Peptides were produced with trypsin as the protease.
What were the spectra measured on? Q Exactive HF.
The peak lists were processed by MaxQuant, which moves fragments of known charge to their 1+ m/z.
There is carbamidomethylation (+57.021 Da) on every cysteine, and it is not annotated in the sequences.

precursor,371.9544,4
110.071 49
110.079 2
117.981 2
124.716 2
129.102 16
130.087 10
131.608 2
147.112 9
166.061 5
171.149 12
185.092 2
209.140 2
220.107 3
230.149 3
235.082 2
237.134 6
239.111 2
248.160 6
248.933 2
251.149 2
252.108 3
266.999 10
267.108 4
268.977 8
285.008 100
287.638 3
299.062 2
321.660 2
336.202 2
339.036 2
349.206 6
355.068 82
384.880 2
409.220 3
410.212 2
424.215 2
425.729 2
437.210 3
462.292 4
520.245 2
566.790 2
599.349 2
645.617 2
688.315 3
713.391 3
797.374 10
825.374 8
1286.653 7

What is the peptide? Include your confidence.
VVHEGLHNHLTTK 99%

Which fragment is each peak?
imm H (110.071), y1-18 (129.102), y1-17 (130.087), y1 (147.112), a2 (171.149), y2-18 (230.149), y2 (248.160), b3 (336.202), y3 (349.206), y7^2 (425.729), int(HEGL) (437.210), y4 (462.292), y10-17^2 (566.790), y5 (599.349), y6 (713.391), y11 (1286.653)

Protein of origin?
Ig-like domain-containing protein (Q9D8L4), residues 453 to 465; it is shared, with other genes numbering 3.

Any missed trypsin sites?
No.